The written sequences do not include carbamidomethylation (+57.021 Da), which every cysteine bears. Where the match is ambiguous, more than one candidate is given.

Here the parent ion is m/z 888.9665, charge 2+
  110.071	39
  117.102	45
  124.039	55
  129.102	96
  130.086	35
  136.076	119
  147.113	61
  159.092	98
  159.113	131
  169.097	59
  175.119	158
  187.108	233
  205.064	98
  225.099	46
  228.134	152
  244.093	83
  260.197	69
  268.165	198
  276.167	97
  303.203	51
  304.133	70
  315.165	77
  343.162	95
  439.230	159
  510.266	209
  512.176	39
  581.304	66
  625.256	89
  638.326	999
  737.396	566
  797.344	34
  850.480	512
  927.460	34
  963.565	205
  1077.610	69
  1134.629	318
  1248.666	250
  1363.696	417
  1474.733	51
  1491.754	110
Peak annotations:
638.326 → y6
737.396 → y7
850.480 → y8
1363.696 → y13
1134.629 → y11
1248.666 → y12
187.108 → b2
510.266 → y4
963.565 → y9
268.165 → b3-H2O
439.230 → y3
175.119 → y1
228.134 → internal VQ
159.113 → a2
136.076 → immonium Y
1491.754 → y14
276.167 → y2
343.162 → internal VQD
244.093 → internal QD
315.165 → internal SVQ
1077.610 → y10
581.304 → y5
169.097 → b2-H2O
1474.733 → y14-NH3
797.344 → b8-NH3
927.460 → b9
Peptide matches:
- VSVQDNGNLLVGAAYTR, 99%
PTMs: none | Precursor mass error: +1.0 ppm | Explained intensity: 86% | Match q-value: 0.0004 | Species: Synechococcus elongatus | Order not shown by the fragments: V1-S2

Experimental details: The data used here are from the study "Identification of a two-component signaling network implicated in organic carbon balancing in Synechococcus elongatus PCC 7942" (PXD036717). Derived from Synechococcus elongatus PCC 7942 = FACHB-805. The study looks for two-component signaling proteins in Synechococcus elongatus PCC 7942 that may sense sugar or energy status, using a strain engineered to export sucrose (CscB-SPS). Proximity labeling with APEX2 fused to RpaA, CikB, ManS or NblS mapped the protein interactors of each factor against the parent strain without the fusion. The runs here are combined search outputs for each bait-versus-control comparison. Digestion of the proteins employed trypsin. MS/MS acquired on Q Exactive. Fragment peaks have been charge-reduced to 1+ wherever their charge could be determined.